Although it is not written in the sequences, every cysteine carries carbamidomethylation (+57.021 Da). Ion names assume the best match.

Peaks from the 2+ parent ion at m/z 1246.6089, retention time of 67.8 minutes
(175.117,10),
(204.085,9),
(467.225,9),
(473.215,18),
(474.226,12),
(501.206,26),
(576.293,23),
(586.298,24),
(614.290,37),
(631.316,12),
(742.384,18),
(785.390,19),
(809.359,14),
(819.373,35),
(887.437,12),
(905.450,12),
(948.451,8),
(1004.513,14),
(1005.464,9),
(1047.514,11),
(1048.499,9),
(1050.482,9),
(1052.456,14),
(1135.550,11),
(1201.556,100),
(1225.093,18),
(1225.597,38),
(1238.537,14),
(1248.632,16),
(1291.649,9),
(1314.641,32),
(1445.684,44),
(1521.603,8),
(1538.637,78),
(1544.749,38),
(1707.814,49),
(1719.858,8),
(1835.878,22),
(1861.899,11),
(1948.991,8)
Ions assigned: {"1201.556": "y10", "1707.814": "y14", "1445.684": "y12", "1544.749": "y13", "614.290": "b5", "819.373": "y6", "1314.641": "y11", "501.206": "b4", "586.298": "a5", "576.293": "y4", "785.390": "b6", "473.215": "a4", "1047.514": "b8", "1861.899": "y15-NH3", "175.117": "y1", "467.225": "int TDHL", "1291.649": "b10", "948.451": "b7"}
Interpretation: FTDHLK(+43.01)YVMLPVADQDQCIR, 0.90
Modifications: carbamylation on K6 | Molecular formula: C109H170N30O33S2 | Precursor mass error: +1.8 ppm | Intensity explained: 58% | Protein: Haptoglobin (HP, P00738) | Location: 292-311 | Taxon: Homo sapiens | Precursor neutral mass: 2491.203 Da

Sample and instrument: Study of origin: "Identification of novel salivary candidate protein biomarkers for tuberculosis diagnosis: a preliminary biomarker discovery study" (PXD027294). Organism(s): Homo sapiens. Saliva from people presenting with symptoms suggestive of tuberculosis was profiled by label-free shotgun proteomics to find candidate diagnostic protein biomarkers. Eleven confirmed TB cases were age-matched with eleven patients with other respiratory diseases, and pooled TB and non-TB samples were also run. Sample conditions: material: saliva. Protein cleavage by trypsin. MS2 spectra: HCD, acquired on Q Exactive.